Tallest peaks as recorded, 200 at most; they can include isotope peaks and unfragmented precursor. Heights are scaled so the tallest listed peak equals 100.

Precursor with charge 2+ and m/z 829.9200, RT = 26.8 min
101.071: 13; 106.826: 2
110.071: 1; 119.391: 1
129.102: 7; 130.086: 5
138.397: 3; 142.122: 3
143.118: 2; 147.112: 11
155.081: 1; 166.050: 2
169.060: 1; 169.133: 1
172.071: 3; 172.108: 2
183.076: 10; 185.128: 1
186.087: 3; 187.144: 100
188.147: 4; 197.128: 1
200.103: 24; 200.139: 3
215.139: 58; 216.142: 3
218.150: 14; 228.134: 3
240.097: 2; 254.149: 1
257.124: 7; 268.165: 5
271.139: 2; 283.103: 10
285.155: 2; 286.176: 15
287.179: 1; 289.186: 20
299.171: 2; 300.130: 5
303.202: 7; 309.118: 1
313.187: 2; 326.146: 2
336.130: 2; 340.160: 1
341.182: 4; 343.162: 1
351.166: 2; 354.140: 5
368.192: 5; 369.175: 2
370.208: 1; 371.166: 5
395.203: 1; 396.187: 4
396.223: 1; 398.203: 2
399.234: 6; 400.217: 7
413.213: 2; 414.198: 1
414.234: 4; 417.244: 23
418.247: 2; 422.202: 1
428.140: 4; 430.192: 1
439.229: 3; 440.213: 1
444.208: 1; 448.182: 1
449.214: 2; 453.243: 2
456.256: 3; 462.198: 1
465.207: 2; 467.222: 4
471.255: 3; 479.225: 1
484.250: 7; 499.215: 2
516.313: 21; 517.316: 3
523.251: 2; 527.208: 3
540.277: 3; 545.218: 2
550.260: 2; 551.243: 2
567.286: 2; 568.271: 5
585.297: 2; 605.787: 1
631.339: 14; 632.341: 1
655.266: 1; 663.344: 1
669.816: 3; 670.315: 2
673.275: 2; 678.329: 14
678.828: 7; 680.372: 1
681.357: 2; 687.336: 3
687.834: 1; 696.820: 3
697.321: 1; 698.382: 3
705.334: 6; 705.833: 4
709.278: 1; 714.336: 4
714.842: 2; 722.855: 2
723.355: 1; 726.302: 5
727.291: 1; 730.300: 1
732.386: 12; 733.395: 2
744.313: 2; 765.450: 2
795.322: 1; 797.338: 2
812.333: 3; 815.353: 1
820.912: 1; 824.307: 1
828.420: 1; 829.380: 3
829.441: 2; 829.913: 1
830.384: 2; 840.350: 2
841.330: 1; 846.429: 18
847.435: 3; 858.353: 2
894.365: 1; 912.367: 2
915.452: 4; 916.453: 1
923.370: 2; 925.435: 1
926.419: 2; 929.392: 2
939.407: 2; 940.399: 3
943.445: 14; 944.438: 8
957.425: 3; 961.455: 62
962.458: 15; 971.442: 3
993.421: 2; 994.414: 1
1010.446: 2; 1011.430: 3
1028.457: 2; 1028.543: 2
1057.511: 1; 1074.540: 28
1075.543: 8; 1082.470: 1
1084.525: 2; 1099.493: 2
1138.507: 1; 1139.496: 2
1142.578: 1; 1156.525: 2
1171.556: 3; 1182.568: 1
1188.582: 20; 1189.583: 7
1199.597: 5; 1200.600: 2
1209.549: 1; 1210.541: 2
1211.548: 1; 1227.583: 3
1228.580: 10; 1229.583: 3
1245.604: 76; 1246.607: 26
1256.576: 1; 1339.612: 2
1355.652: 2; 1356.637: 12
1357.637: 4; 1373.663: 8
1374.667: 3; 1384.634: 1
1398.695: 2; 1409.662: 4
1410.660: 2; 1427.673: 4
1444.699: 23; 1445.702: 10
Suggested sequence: TIAQGNLS[+27.9949]NTDVQAAK 90%
Calculated monoisotopic mass: 1657.8271 Da | Intensity explained: 76% | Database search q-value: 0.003 | Species: Homo sapiens | Neutral mass: 1657.825 Da | Order not shown by the fragments: T1-I2
Assigned peaks:
immonium Q: 101.071
y1-H2O: 129.102
y1-NH3: 130.086
y1: 147.112
internal-GN: 172.071
internal-AQ-CO: 172.108
internal-IA: 185.128
internal-QG: 186.087
a2: 187.144
a2 isotope: 188.147
b2-H2O: 197.128
internal-AQ: 200.103
y2-H2O: 200.139
b2: 215.139
b2 isotope: 216.142
y2: 218.150
internal-NL: 228.134
internal-AQG: 257.124
b3-H2O: 268.165
internal-QAA: 271.139
internal-GNL: 285.155
b3: 286.176
b3 isotope: 287.179
y3: 289.186
internal-VQA: 299.171
internal-QGN: 300.130
internal-IAQ: 313.187
internal-NLS[+27.9949]: 343.162
internal-IAQG: 370.208
internal-AQGN: 371.166
b4-H2O: 396.223
y4-H2O: 399.234
y4-NH3: 400.217
internal-QGNL: 413.213
internal-DVQA: 414.198
b4: 414.234
y4: 417.244
y4 isotope: 418.247
internal-NTDV: 430.192
internal-LS[+27.9949]NT: 444.208
b5-H2O: 453.243
b5: 471.255
y5: 516.313
y5 isotope: 517.316
b6-H2O: 567.286
b6-NH3: 568.271
b6: 585.297
y6: 631.339
y6 isotope: 632.341
y13-H2O++: 678.329
y13-H2O++ isotope: 678.828
b7-H2O: 680.372
b7-NH3: 681.357
y13++: 687.336
y13++ isotope: 687.834
b7: 698.382
y14-NH3++: 714.336
y14-NH3++ isotope: 714.842
y14++: 722.855
y14++ isotope: 723.355
y7: 732.386
y7 isotope: 733.395
p-H2O++: 820.912
p++: 829.913
y8: 846.429
y8 isotope: 847.435
y9-H2O: 943.445
y9: 961.455
y9 isotope: 962.458
y10-NH3: 1057.511
y10: 1074.540
y10 isotope: 1075.543
y11-NH3: 1171.556
y11: 1188.582
y11 isotope: 1189.583
y12-H2O: 1227.583
y12-NH3: 1228.580
y12-NH3 isotope: 1229.583
y12: 1245.604
y12 isotope: 1246.607
y13-H2O: 1355.652
y13-NH3: 1356.637
y13-NH3 isotope: 1357.637
y13: 1373.663
y13 isotope: 1374.667
y14-NH3: 1427.673
y14: 1444.699
y14 isotope: 1445.702

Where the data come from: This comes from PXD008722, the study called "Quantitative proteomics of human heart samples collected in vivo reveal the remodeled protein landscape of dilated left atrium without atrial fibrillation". Source species: Homo sapiens. Conditions of this sample: material: right atrium biopsy; clinical group: mitral valve regurgitation; fraction: 12. The digesting enzyme was trypsin. Precursors were fragmented using HCD; instrument: Q Exactive.